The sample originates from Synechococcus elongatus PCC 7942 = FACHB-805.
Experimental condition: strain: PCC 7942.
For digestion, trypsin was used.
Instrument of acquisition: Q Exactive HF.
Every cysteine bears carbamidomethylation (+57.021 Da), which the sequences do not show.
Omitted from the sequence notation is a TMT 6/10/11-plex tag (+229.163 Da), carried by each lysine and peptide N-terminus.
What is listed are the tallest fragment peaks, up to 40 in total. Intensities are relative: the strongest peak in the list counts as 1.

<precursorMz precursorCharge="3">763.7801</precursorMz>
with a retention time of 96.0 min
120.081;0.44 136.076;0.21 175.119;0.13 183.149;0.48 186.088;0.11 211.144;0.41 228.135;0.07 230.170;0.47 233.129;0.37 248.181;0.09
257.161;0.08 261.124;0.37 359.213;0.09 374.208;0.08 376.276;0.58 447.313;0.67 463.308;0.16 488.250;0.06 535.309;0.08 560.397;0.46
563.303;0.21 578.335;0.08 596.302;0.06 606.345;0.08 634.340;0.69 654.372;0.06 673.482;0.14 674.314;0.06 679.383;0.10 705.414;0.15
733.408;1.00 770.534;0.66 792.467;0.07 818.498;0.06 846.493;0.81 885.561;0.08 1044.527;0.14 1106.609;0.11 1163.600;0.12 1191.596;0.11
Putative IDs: {"EGFAVLPYINADPLLAK": "99%"}
Elemental formula: C103[13C]8H175N21[15N]2O28 | Monoisotopic mass: 2288.3186 Da | Error: -0.1 ppm | Intensity explained: 88% | Bond coverage: 12 of 16 | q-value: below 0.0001 | Order not shown by the fragments: G2-F3, P7-Y8, I9-A11
Ion assignments: 733.408 is b5; 846.493 is b6; 634.340 is b4; 447.313 is y2; 770.534 is y5; 376.276 is y1; 183.149 is LP-28 internal; 230.170 is whole tag; 560.397 is y3; 120.081 is immonium F; 211.144 is LP internal; 261.124 is PY internal; 233.129 is PY-28 internal; 563.303 is b3; 136.076 is immonium Y; 705.414 is a5; 673.482 is y4; 186.088 is NA internal; 1106.609 is b8; 359.213 is b1; 374.208 is LPY internal; 885.561 is y6; 535.309 is a3; 606.345 is a4; 228.135 is IN internal; 488.250 is PYIN internal; 818.498 is a6; 674.314 is PYINAD internal